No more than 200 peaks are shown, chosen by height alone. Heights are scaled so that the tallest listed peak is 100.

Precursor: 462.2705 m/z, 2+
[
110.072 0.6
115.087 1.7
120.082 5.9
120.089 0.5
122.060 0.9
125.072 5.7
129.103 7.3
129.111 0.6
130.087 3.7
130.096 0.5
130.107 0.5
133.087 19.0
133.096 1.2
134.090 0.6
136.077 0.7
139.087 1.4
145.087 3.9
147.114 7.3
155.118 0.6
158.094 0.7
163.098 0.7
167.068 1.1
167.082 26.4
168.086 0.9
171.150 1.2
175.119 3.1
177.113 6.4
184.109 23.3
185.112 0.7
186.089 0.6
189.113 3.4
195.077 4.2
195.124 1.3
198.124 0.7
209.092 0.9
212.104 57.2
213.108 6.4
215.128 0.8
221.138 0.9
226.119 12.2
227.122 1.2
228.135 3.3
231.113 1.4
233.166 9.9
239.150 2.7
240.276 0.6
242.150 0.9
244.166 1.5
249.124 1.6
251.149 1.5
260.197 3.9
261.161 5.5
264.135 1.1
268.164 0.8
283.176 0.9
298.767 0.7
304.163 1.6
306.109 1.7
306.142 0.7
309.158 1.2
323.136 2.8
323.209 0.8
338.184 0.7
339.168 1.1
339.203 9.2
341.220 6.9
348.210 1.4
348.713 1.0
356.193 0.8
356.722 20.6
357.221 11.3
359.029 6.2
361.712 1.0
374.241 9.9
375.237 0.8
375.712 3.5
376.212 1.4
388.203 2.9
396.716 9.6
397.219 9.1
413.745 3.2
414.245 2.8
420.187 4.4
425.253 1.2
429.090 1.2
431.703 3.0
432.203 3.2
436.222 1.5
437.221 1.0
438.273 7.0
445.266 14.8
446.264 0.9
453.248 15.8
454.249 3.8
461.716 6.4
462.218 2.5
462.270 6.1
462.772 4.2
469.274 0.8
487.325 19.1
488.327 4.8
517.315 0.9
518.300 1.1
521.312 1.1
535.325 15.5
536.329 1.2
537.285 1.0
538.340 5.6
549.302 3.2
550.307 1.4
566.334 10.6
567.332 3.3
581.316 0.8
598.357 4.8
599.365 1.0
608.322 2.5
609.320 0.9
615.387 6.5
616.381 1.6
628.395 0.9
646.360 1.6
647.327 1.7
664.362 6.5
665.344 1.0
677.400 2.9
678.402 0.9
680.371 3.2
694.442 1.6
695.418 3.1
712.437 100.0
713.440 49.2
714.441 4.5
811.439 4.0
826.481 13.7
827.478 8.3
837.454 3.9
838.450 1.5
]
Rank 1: PNPQLNIK
Estimated probability: 99%
Alternative assignments: none
Modifications: none; Monoisotopic mass: 922.5236 Da; Matched intensity: 63%; Backbone bonds with an ion: 7 of 7; Protein's organism: Homo sapiens; Order taken from the database: none
Identified fragments:
| m/z | ion |
|---|---|
| 147.114 | y1 |
| 260.197 | y2 |
| 374.241 | y3 |
| 487.325 | y4 |
| 244.166 | y4 2+ |
| 615.387 | y5 |
| 712.437 | y6 |
| 356.722 | y6 2+ |
| 826.481 | y7 |
| 413.745 | y7 2+ |
| 212.104 | b2 |
| 309.158 | b3 |
| 129.103 | y1-H2O |
| 130.087 | y1-NH3 |
| 598.357 | y5-NH3 |
| 695.418 | y6-NH3 |
| 348.210 | y6-NH3 2+ |
| 195.077 | b2-NH3 |
| 420.187 | b4-NH3 |
| 184.109 | a2 |
| 462.270 | p 2+ |
| 198.124 | internal-PQ-CO |
| 226.119 | internal-PQ |
| 228.135 | internal-LN |
| 242.150 | internal-QL |
| 339.203 | internal-PQL |
| 341.220 | internal-LNI |
| 356.193 | internal-QLN |
| 453.248 | internal-NPQL |
| 566.334 | internal-PQLNI |
| 185.112 | a2 13C |
| 213.108 | b2 13C |
| 227.122 | internal-PQ 13C |
| 348.713 | y6-NH3 2+ 13C |
| 357.221 | y6 2+ 13C |
| 414.245 | y7 2+ 13C |
| 454.249 | internal-NPQL 13C |
| 462.772 | p 2+ 13C |
| 488.327 | y4 13C |
| 567.332 | internal-PQLNI 13C |
| 599.365 | y5-NH3 13C |
| 713.440 | y6 13C |
| 714.441 | y6 13C2 |
| 827.478 | y7 13C |

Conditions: Sample source (organism): Homo sapiens. Fragment ions were generated by HCD.